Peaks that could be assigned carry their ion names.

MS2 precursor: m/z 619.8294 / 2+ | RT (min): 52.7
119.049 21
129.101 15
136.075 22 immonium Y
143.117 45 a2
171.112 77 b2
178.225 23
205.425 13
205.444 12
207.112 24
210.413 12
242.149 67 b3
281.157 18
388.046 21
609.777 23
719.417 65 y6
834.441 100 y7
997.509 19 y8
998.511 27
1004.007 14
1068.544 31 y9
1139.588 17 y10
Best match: VAAYDGLNRLF
Match probability: 0.99
Mods: none; Formula: C57H87N15O16; Monoisotopic mass: 1237.6455 Da; Precursor mass error: -1.0 ppm; Share of listed intensity explained: 67%; Neutral mass: 1237.644 Da; Order taken from the database: G6-F11

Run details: Digested with trypsin. The mass spectrometer used was Orbitrap Fusion Lumos, with HCD as the fragmentation method.